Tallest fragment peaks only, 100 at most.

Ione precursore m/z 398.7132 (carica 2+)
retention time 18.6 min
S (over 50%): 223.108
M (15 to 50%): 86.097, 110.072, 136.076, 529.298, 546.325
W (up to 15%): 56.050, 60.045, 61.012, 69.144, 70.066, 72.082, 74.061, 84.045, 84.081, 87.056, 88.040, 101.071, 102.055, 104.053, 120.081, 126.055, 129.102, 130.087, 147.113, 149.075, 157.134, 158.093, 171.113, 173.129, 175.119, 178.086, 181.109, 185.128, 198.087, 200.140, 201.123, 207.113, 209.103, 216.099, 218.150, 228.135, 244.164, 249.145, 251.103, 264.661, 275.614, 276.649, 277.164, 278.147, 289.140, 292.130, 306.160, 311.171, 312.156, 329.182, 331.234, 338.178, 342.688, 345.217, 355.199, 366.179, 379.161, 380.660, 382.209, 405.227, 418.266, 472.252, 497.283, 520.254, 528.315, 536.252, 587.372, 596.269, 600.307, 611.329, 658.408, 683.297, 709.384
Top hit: SYQSIAK [high, 99%]
Precursor mass error: -1.0 ppm | Intensity explained: 65% | Residues the ladder does not order: none
Annotated peaks: 147.113 is y(1), 218.150 is y(2), 331.234 is y(3), 418.266 is y(4), 546.325 is y(5), 709.384 is y(6), 355.199 is y(6)^2+, 251.103 is b(2), 379.161 is b(3), 129.102 is y(1)-H2O, 130.087 is y(1)-NH3, 200.140 is y(2)-H2O, 201.123 is y(2)-NH3, 528.315 is y(5)-H2O, 529.298 is y(5)-NH3, 264.661 is y(5)-H2O^2+, 60.045 is a(1), 223.108 is a(2), 157.134 is internal-IA-CO, 185.128 is internal-IA, 198.087 is internal-QS-H2O, 216.099 is internal-QS, 292.130 is internal-YQ, 311.171 is internal-QSI-H2O, 329.182 is internal-QSI, 84.045 is immonium Q-NH3, 84.081 is immonium K-NH3, 86.097 is immonium L/I, 101.071 is immonium Q, 136.076 is immonium Y

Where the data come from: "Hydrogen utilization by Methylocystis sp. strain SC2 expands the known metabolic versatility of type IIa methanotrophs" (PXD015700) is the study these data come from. The sample originates from Methylocystis hydrogenophila. Experimental condition: strain: SC2; material: cells. Proteolysis: trypsin. Acquisition instrument: Q Exactive.